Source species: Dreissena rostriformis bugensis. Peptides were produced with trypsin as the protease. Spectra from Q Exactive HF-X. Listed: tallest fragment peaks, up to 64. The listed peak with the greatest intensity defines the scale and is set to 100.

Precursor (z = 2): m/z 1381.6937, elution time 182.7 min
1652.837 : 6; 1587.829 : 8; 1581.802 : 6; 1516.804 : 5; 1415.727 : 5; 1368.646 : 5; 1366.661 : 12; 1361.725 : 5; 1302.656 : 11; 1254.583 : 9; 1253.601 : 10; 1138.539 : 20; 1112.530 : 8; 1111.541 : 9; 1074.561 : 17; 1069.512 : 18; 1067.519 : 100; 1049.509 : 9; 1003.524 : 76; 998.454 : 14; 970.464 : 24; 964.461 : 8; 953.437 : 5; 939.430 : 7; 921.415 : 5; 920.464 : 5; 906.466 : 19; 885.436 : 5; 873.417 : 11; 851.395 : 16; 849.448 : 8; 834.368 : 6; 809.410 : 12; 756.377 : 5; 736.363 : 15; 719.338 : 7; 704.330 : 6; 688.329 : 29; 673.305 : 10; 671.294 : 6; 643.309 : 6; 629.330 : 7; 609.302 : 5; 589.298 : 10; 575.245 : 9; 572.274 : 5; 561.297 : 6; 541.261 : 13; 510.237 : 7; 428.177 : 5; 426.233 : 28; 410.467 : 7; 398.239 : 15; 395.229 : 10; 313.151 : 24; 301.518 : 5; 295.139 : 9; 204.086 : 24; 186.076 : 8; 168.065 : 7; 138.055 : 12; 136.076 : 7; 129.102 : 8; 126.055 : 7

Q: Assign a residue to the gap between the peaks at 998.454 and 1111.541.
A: That is a gap of 113.087, so it matches leucine or isoleucine (L/I) (residue mass 113.084).

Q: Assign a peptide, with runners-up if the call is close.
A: FDPTNIYFIATLLDAPPPM[Oxidation]AYFTK
Match confidence: 0.99

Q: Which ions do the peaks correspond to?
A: y1-H2O 129.102; immonium Y 136.076; internal PTN-H2O 295.139; internal PTN 313.151; y3 395.229; internal PTNI 426.233; internal DPTN 428.177; internal PPPM[Oxidation]A 510.237; y4-NH3 541.261; b5 575.245; internal PTNIY 589.298; y5 629.330; b6-NH3 671.294; internal PPPM[Oxidation]AY 673.305; b6 688.329; internal PTNIYF 736.363; b7-NH3 834.368; b7 851.395; y7 873.417; y8-CH4SO 906.466; y8-NH3 953.437; y8 970.464; b8 998.454; y9-CH4SO 1003.524; y9-H2O 1049.509; y9 1067.519; y10-CH4SO 1074.561; b9 1111.541; y10 1138.539; y11 1253.601; y12 1366.661; y14-CH4SO 1516.804; y15-CH4SO 1587.829

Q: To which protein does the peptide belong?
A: Apple domain-containing protein (DPMN_082494, A0A9D4BA75, Dreissena polymorpha), residues 533 to 556; it is shared, with other genes numbering 1.

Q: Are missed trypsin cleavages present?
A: Missed sites: 0.

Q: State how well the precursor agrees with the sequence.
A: The error is +0.5 ppm, given a calculated m/z of 1381.6929.